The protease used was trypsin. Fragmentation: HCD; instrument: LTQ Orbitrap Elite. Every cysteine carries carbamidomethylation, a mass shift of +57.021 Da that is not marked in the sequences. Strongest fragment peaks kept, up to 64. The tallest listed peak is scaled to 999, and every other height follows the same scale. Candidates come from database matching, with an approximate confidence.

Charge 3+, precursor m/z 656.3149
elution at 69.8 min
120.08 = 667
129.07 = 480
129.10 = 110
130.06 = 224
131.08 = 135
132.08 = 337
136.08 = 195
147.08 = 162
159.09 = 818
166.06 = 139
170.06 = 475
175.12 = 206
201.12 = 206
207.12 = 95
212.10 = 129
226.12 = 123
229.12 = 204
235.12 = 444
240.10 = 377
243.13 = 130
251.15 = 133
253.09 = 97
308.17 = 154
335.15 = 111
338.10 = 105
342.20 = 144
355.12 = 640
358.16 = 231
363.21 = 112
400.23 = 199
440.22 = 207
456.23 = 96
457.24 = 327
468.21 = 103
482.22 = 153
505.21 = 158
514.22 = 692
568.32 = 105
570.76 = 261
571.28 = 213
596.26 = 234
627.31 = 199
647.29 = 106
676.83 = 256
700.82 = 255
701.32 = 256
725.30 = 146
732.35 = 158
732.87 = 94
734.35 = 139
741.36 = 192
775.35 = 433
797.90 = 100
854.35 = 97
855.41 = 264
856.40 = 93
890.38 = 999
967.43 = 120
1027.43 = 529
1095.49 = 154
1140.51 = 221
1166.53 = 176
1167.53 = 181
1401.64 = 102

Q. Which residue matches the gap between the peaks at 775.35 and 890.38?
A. They sit 115.03 apart, and that matches asparagine (N) with deamidation (residue mass 115.03).

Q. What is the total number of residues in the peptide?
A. It has 18 residues.

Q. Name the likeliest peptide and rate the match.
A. EQDLEVILHN(+0.98)GACSPGAR, 99%

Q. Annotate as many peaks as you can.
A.
mz,ion
175.12,y1
400.23,y4
647.29,y6
775.35,y8
890.38,y9
1027.43,y10
514.22,y10++
1140.51,y11
570.76,y11++
627.31,y12++
676.83,y13++
741.36,y14++
797.90,y15++
855.41,y16++
505.21,y10-H2O++
732.35,y14-H2O++
240.10,b2-H2O
355.12,b3-H2O
468.21,b4-H2O
226.12,int(PGA)
342.20,int(LEV)
358.16,int(DLE)